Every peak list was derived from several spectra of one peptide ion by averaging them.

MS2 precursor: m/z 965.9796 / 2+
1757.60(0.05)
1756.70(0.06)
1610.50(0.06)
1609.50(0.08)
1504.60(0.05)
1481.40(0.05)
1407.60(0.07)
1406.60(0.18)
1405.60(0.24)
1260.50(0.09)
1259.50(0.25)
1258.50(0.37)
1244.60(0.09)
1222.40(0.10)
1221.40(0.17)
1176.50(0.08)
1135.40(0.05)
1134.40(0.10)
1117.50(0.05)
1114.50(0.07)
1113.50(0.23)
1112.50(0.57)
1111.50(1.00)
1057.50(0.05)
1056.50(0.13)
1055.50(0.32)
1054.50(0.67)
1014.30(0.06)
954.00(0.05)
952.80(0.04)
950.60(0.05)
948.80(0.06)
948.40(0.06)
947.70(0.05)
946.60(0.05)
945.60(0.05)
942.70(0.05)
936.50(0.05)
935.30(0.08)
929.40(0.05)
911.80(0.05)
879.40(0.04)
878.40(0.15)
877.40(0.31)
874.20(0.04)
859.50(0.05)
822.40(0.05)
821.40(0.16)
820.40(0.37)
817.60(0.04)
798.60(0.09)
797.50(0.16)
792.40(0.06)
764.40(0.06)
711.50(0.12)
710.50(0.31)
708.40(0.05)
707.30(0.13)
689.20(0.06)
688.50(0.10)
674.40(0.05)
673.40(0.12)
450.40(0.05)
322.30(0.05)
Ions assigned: 322.30 -> y2 +FR | 450.40 -> y3 +Q | 710.50 -> y5 +PY | 797.50 -> y6 +S | 1054.50 -> y8 +PC(+57.02) | 1111.50 -> y9 +G | 1258.50 -> y10 +F | 1405.60 -> y11 +F | 1504.60 -> y12 +V | 673.40 -> b6 | 820.40 -> b7 +F | 877.40 -> b8 +G | 1134.40 -> b10 +PC(+57.02) | 1756.70 -> b15 | 859.50 -> b8-H2O | 1117.50 -> b10-NH3 | 792.40 -> a7 | 946.60 -> a9 | 674.40 -> b6 M+1 | 711.50 -> y5 M+1 | 798.60 -> y6 M+1 | 821.40 -> b7 M+1 | 878.40 -> b8 M+1 | 1055.50 -> y8 M+1 | 1112.50 -> y9 M+1 | 1135.40 -> b10 M+1 | 1259.50 -> y10 M+1 | 1406.60 -> y11 M+1 | 1757.60 -> b15 M+1
Possible identities:
- LAIEVFFGPC(+57.02)SPYQFR (99%)
Modifications: carbamidomethylation on C10 | Chemical formula: C92H131N21O23S | Calculated monoisotopic mass: 1929.9447 Da | Bonds covered: 10 of 15 | Source protein: Flavin-containing monooxygenase 3 (Fmo3, Q9EQ76) | Taxon: Rattus norvegicus

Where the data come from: Origin (species): Rattus norvegicus. Fragmentation used: CID. Fragments were measured at unit resolution, so match them within 0.5 m/z.